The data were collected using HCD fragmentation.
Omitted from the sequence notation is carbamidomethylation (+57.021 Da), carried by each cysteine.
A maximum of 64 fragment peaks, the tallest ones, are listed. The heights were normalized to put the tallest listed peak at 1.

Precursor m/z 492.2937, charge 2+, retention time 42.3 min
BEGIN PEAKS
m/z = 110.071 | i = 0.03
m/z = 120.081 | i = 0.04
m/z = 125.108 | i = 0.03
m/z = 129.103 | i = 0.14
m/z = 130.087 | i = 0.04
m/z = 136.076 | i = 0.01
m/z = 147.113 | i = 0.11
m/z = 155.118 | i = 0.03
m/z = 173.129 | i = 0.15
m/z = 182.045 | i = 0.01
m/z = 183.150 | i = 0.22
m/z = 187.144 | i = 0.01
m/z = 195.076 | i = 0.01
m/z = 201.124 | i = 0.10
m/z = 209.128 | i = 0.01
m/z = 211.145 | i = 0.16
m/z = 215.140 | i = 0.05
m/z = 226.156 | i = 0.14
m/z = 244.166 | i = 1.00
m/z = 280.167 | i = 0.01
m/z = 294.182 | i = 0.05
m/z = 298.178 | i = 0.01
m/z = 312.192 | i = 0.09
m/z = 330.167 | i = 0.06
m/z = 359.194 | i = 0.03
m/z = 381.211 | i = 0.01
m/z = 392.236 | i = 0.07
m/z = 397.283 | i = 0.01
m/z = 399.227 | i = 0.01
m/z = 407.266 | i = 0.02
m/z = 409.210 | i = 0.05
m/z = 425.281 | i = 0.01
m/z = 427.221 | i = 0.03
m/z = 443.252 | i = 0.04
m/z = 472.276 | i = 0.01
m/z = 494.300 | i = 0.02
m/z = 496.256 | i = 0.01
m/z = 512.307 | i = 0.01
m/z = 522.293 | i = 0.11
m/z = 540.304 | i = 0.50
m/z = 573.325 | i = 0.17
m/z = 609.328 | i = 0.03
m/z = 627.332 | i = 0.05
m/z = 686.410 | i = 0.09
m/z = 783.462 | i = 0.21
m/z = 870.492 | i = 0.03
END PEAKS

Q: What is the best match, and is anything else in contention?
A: LSPLTLDPK
Confidence: confident, 99%
Other contenders: n/a

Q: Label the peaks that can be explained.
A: [(244.166, "y2"), (540.304, "int. PLTLD"), (183.150, "int. PL-CO"), (783.462, "y7"), (573.325, "y5"), (211.145, "int. PL"), (173.129, "a2"), (129.103, "y1-H2O"), (226.156, "y2-H2O"), (147.113, "y1"), (201.124, "b2"), (312.192, "int. PLT"), (686.410, "y6"), (392.236, "y7++"), (330.167, "int. TLD"), (294.182, "int. PLT-H2O"), (215.140, "int. LT"), (130.087, "y1-NH3"), (443.252, "int. LTLD"), (870.492, "y8"), (359.194, "y3"), (427.221, "int. TLDP"), (494.300, "b5-H2O"), (472.276, "y4"), (280.167, "b3-H2O"), (187.144, "int. LT-CO"), (298.178, "b3"), (399.227, "int. SPLT"), (512.307, "b5")]